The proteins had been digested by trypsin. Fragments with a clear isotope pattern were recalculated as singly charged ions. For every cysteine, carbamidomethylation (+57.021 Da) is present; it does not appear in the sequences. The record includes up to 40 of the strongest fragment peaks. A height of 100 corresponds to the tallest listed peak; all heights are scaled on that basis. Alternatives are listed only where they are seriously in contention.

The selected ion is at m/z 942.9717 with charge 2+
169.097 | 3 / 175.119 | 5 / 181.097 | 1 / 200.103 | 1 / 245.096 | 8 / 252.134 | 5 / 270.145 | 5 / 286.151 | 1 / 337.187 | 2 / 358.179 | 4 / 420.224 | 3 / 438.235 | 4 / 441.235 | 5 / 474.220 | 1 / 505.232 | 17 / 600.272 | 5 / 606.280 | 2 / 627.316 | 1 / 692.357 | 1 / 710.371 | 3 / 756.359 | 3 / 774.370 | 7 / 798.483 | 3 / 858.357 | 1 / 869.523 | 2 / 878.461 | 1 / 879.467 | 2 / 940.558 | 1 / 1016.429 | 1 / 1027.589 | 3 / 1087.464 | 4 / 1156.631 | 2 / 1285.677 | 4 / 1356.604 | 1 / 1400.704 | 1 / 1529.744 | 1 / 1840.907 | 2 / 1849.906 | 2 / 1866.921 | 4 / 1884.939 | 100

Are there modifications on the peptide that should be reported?
None.

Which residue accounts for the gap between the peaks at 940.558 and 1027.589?
It works out to 87.031, which fits serine (S) (residue mass 87.032).

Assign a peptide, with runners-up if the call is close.
* AQREDEESAAPTALLQR, 99%

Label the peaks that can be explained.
{"y1": 175.119, "b2": 200.103, "y2-NH3": 286.151, "b5": 600.272, "y7": 798.483, "b7": 858.357, "y8": 869.523, "y9": 940.558, "b9": 1016.429, "y10": 1027.589, "b10": 1087.464, "y11": 1156.631, "y12": 1285.677, "b13": 1356.604, "y13": 1400.704, "y14": 1529.744, "p": 1884.939}

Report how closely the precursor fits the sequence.
The expected m/z is 942.9741, making the error -2.6 ppm.

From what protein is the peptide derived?
ATP-binding cassette sub-family F member 1 (LOC118262348, A0A9R0DVW5, Spodoptera frugiperda), residues 657 to 673 (other genes whose proteins hold it: 1).

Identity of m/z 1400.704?
m/z 1400.704 represents y13, namely the last 13 residues (DEESAAPTALLQR), charge 1+.